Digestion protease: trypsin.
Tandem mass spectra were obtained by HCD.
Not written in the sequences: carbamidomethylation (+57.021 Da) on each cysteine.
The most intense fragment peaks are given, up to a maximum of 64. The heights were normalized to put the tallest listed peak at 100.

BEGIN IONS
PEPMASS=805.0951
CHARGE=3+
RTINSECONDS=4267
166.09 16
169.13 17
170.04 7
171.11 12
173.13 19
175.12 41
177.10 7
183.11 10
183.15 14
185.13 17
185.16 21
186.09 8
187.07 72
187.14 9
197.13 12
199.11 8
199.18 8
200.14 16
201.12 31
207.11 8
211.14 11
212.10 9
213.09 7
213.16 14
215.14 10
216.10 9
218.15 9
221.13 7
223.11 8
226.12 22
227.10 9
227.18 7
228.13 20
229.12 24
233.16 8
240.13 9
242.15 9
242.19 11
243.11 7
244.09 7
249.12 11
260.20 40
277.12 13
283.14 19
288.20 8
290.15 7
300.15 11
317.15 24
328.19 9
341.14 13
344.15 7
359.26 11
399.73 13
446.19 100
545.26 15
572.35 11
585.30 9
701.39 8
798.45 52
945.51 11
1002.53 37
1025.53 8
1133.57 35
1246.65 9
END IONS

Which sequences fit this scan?
GASGQALQNLNLIMGFPENLGLR
P(correct): 98%

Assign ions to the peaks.
y1 175.12 | b3 216.10 | y2 288.20 | internal PEN 341.14 | y7^2 399.73 | y5 572.35 | b7 585.30 | y6 701.39 | y7 798.45 | y8 945.51 | y9 1002.53 | y10 1133.57 | y11 1246.65

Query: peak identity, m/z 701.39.
You are looking at y6 at m/z 701.39, which corresponds to the last 6 residues (ENLGLR), charge 1+.